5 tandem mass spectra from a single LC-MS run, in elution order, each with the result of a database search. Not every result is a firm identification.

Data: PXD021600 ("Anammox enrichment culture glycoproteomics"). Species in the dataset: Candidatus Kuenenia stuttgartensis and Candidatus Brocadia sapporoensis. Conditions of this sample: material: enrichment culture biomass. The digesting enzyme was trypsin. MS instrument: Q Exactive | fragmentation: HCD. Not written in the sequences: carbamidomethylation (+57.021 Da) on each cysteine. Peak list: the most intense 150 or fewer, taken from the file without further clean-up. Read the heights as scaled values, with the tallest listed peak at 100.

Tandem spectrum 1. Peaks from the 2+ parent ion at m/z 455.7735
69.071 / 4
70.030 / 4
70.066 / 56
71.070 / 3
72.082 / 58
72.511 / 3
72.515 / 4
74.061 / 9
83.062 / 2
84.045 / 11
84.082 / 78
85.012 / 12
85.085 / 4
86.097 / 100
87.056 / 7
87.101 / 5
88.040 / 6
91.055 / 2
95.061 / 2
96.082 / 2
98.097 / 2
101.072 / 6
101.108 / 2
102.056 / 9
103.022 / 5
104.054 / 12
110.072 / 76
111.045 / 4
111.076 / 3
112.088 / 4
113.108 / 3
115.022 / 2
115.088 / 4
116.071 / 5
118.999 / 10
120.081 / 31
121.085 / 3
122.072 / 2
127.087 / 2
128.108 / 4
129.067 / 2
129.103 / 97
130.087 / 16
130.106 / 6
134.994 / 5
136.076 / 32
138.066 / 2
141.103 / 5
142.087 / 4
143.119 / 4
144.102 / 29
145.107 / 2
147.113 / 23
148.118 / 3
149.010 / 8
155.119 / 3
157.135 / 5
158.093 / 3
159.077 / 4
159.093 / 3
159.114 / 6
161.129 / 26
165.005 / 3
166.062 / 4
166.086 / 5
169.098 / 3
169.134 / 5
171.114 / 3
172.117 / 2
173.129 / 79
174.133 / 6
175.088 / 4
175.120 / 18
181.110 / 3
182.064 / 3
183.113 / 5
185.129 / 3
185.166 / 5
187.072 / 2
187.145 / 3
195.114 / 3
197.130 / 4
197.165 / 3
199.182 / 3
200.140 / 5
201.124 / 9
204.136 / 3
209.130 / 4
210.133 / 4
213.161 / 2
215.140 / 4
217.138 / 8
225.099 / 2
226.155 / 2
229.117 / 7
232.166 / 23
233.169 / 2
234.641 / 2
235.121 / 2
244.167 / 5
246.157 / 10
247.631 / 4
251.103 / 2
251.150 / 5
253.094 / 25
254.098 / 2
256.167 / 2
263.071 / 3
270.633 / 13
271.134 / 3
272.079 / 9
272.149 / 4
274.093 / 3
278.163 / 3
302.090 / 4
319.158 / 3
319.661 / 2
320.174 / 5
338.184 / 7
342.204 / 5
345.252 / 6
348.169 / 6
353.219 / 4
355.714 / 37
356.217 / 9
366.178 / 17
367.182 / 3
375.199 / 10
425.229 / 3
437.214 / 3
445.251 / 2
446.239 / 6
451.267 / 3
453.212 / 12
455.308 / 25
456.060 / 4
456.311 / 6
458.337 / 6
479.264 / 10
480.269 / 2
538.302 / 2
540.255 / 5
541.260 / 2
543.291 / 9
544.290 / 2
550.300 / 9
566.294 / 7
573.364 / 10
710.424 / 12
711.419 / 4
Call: no reliable match

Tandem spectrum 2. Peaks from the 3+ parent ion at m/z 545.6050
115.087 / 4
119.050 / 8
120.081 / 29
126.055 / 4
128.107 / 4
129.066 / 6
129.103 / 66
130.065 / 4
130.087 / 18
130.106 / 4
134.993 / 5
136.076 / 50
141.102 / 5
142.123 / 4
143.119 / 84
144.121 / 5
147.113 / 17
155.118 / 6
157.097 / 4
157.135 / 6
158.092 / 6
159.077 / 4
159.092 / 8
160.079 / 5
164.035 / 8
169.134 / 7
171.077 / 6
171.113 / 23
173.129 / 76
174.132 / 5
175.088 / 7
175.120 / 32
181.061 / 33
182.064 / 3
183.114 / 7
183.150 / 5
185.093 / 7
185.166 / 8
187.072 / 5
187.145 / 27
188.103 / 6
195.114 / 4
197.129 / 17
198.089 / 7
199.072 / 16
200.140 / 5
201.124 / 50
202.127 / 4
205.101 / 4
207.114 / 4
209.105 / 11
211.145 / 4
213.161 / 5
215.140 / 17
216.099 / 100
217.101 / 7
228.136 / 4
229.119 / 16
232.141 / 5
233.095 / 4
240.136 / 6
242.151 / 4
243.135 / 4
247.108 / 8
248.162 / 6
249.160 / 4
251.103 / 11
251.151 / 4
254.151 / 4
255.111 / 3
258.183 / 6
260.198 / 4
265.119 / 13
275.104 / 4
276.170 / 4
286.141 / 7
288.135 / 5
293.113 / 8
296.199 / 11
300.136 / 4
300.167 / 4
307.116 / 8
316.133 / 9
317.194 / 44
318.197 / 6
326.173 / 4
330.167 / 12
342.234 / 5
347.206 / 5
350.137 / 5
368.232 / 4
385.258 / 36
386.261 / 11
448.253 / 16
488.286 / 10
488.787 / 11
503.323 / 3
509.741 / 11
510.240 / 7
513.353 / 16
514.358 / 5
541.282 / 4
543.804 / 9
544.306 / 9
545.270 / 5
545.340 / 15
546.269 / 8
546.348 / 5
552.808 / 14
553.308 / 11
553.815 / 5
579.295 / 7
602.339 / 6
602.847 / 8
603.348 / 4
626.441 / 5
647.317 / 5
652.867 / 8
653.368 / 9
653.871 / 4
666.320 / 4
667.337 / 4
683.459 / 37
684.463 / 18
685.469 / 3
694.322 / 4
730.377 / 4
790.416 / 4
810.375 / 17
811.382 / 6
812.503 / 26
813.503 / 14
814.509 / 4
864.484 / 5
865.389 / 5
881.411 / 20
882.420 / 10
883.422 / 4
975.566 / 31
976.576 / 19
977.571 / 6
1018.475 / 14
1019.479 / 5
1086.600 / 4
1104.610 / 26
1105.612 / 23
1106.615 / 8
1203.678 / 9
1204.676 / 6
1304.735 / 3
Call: no confident match

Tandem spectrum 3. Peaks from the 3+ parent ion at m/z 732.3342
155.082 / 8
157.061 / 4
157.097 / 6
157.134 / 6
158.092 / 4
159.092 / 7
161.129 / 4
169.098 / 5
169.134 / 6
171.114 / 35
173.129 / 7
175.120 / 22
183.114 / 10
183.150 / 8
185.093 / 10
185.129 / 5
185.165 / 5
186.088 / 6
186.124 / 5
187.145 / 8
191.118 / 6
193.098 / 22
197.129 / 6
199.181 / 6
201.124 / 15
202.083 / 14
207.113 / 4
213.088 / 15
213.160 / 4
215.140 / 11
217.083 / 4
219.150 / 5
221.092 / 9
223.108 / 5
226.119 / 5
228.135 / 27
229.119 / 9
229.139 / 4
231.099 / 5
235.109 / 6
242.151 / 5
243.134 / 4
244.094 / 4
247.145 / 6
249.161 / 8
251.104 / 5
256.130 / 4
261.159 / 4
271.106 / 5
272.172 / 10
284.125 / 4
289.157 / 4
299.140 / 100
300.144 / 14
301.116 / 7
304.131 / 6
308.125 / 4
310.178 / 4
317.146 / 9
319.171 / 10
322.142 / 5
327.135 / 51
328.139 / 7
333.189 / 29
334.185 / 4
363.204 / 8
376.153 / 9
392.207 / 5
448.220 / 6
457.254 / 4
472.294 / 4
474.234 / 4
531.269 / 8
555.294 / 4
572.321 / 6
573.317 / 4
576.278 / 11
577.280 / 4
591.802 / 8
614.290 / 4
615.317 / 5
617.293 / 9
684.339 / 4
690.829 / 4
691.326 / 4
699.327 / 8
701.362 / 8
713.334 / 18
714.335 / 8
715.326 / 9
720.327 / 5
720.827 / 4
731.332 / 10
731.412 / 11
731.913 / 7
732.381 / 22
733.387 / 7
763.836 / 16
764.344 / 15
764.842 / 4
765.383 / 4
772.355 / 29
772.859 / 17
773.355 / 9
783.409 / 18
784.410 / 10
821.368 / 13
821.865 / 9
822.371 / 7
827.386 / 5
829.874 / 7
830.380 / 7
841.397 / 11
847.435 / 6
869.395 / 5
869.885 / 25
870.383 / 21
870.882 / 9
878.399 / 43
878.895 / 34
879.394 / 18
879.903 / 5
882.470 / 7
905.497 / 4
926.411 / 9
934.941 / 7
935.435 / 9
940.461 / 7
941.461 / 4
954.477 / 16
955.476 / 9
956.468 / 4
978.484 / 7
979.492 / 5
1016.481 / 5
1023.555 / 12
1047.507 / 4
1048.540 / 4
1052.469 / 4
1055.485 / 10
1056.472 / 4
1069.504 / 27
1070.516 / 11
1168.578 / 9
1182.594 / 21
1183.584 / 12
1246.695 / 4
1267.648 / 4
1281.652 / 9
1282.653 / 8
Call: YYIPDYMYNRDEVRPSN [near certain]
PTMs: none
Chemical formula: C98H139N25O31S
Calculated mass: 2193.9790 Da
Labelled peaks: 202.083 y2-H2O+, 299.140 a2+, 300.144 a2+ M+1, 317.146 y3+, 327.135 b2+, 328.139 b2+ M+1, 376.153 PDY internal, 555.294 y5-NH3+, 572.321 y5+, 684.339 y6-NH3+, 690.829 y11++, 691.326 y11++ M+1, 701.362 y6+, 763.836 y12-NH3++, 764.344 y12-NH3++ M+1, 764.842 y12-NH3++ M+2, 772.355 y12++, 772.859 y12++ M+1, 773.355 y12++ M+2, 821.368 y13-NH3++, 821.865 y13-NH3++ M+1, 822.371 y13-NH3++ M+2, 829.874 y13++, 830.380 y13++ M+1, 869.395 y14-H2O++, 869.885 y14-NH3++, 870.383 y14-NH3++ M+1, 870.882 y14-NH3++ M+2, 878.399 y14++, 878.895 y14++ M+1, 879.394 y14++ M+2, 926.411 y15-NH3++, 934.941 y15++, 935.435 y15++ M+1, 954.477 y8-H2O+, 955.476 y8-H2O+ M+1, 1016.481 y16++, 1069.504 y9-NH3+, 1070.516 y9-NH3+ M+1

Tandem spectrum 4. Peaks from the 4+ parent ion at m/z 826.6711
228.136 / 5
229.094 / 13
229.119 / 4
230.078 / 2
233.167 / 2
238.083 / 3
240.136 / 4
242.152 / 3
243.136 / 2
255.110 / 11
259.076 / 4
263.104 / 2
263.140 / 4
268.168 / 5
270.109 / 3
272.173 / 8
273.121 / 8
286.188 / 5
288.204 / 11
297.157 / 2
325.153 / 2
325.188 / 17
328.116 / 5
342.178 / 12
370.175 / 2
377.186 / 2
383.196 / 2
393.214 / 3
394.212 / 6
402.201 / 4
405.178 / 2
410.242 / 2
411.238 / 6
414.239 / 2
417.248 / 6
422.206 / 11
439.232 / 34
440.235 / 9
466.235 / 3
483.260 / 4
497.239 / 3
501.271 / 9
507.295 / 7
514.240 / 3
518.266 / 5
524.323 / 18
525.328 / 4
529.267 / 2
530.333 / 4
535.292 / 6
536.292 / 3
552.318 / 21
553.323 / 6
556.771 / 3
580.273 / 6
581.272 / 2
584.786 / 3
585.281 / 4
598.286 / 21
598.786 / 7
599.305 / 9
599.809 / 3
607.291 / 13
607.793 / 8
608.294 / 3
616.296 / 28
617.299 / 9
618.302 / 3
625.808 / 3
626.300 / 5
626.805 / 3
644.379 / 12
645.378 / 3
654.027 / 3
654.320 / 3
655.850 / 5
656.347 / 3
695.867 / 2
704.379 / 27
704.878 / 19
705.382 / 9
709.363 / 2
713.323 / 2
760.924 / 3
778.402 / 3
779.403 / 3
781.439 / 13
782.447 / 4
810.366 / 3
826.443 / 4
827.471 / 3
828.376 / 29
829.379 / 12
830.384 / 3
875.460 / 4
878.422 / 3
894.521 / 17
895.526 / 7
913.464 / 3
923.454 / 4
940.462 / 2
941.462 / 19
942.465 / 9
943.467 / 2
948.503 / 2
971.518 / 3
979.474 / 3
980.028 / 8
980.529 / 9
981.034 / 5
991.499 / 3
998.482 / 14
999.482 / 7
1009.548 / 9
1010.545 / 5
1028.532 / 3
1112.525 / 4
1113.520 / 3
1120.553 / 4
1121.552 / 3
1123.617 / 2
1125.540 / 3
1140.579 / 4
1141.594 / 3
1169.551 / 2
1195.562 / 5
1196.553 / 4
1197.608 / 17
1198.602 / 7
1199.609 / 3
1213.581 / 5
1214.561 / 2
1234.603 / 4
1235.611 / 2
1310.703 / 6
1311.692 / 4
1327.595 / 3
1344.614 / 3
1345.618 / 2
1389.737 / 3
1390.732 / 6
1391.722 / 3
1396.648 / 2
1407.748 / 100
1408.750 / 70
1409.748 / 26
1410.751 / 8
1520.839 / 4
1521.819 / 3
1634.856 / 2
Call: SGEKVDPDIGNTMPLNNIPLGMDLHNIELR with an M+1 precursor [very likely] or SGEKVDPDIGNTMPLN[Deamidated]NIPLGMDLHNIELR [long shot]
Either deamidation, or the instrument picked a heavier isotope.
PTMs: none
Chemical formula: C141H232N40O47S2
Calculated mass: 3301.6435 Da
Labelled peaks under the best match: 228.136 LN internal, 229.094 NN internal, 229.119 DI internal, 243.136 IE internal, 255.110 GNT-H2O internal, 268.168 PLG internal, 273.121 GNT internal, 288.204 y2+, 325.188 PLN internal, 328.116 DPD internal, 342.178 LNN internal, 383.196 PDIG internal, 402.201 b4+, 414.239 GEKV internal, 417.248 y3+, 439.232 PLNN internal, 440.235 PLNN internal M+1, 483.260 b5-H2O+, 497.239 PDIGN internal, 501.271 b5+, 530.333 y4+, 552.318 PLNNI internal, 553.323 PLNNI internal M+1, 556.771 b11++, 598.286 b6-H2O+, 599.305 y10++, 599.809 y10++ M+1, 607.291 b12++, 607.793 b12++ M+1, 608.294 b12++ M+2, 616.296 b6+, 617.299 b6+ M+1, 618.302 b6+ M+2, 644.379 y5+, 645.378 y5+ M+1, 655.850 y11++, 656.347 y11++ M+1, 695.867 y12-NH3++, 704.379 y12++, 704.878 y12++ M+1, 705.382 y12++ M+2, 760.924 y13++, 781.439 y6+, 782.447 y6+ M+1, 810.366 b8-H2O+, 828.376 b8+, 829.379 b8+ M+1, 830.384 b8+ M+2, 894.521 y7+, 895.526 y7+ M+1, 913.464 a9+, 923.454 b9-H2O+, 941.462 b9+, 942.465 b9+ M+1, 943.467 b9+ M+2, 971.518 y17-NH3++, 980.028 y17++, 980.529 y17++ M+1, 981.034 y17++ M+2, 998.482 b10+, 999.482 b10+ M+1, 1009.548 y8+, 1010.545 y8+ M+1, 1112.525 b11+, 1113.520 b11+ M+1, 1140.579 y9+, 1195.562 b12-H2O+, 1197.608 y10+, 1198.602 y10+ M+1, 1199.609 y10+ M+2, 1213.581 b12+, 1310.703 y11+, 1327.595 b13-NH3+, 1344.614 b13+, 1345.618 b13+ M+1, 1389.737 y12-H2O+, 1390.732 y12-NH3+, 1407.748 y12+, 1408.750 y12+ M+1, 1409.748 y12+ M+2, 1410.751 y12+ M+3, 1520.839 y13+, 1634.856 y14+

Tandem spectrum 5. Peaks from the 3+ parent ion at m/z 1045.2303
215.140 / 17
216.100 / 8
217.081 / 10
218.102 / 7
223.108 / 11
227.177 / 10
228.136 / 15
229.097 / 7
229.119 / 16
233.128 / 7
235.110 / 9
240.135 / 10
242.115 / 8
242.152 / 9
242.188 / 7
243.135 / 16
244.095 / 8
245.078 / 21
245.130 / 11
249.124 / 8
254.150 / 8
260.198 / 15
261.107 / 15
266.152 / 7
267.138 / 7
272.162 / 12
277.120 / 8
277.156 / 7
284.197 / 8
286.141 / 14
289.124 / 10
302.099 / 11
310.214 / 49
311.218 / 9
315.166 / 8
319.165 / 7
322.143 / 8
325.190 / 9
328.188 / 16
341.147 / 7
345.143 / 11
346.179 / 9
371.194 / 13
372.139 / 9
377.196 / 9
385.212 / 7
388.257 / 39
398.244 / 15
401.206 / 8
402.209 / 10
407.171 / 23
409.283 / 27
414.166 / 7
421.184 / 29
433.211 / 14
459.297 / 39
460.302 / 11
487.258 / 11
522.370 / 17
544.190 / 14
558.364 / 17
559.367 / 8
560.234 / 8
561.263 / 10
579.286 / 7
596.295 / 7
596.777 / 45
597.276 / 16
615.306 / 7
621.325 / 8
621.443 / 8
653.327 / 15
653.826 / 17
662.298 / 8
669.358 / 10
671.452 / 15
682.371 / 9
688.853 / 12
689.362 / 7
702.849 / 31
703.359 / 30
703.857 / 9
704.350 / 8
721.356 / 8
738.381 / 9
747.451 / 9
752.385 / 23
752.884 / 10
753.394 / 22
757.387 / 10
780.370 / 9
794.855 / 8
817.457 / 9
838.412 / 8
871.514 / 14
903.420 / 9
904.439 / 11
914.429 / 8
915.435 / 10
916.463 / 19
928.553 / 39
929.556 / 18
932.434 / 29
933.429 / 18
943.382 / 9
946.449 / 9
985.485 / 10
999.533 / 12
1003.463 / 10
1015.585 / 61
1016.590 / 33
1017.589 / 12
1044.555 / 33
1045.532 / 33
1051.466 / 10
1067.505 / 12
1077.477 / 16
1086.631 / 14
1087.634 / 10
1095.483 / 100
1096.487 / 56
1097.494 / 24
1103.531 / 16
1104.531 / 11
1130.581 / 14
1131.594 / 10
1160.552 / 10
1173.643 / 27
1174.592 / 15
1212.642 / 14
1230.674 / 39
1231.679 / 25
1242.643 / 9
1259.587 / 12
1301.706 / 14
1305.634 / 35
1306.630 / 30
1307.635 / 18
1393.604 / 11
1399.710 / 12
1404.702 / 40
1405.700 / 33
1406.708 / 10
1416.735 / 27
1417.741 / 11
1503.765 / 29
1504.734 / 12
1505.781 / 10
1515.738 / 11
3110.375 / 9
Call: KTDTDEELYPIVVLVDAGSASGAEIVAGALK with an M+2 precursor [near certain]
PTMs: none
Chemical formula: C138H227N33O49
Calculated mass: 3130.6285 Da
Labelled peaks: 215.140 EL-CO internal, 216.100 AGS internal, 217.081 TD internal, 228.136 VAG internal, 242.152 GAL internal, 242.188 y2-H2O+, 243.135 EL internal, 244.095 DAG internal, 245.078 DE internal, 260.198 y2+, 277.156 LY internal, 284.197 IVA internal, 286.141 VDA internal, 310.214 PIV internal, 311.218 PIV internal M+1, 328.188 LVD internal, 345.143 SGAE internal, 371.194 GAEI internal, 388.257 y4+, 409.283 PIVV internal, 459.297 y5+, 460.302 y5+ M+1, 522.370 PIVVL internal, 558.364 y6+, 559.367 y6+ M+1, 561.263 b5+, 596.777 b10++, 597.276 b10++ M+1, 653.327 b11++, 653.826 b11++ M+1, 671.452 y7+, 702.849 b12++, 752.385 b13++, 752.884 b13++ M+1, 871.514 y9+, 914.429 b8-H2O+, 915.435 b8-H2O+ M+1, 928.553 y10+, 929.556 y10+ M+1, 932.434 b8+, 933.429 b8+ M+1, 1015.585 y11+, 1016.590 y11+ M+1, 1017.589 y11+ M+2, 1044.555 precursor+++, 1077.477 b9-H2O+, 1086.631 y12+, 1087.634 y12+ M+1, 1095.483 b9+, 1096.487 b9+ M+1, 1097.494 b9+ M+2, 1173.643 y13+, 1212.642 y14-H2O+, 1230.674 y14+, 1231.679 y14+ M+1, 1301.706 y15+, 1305.634 b11+, 1306.630 b11+ M+1, 1307.635 b11+ M+2, 1399.710 y16-NH3+, 1404.702 b12+, 1405.700 b12+ M+1, 1406.708 b12+ M+2, 1416.735 y16+, 1417.741 y16+ M+1, 1503.765 b13+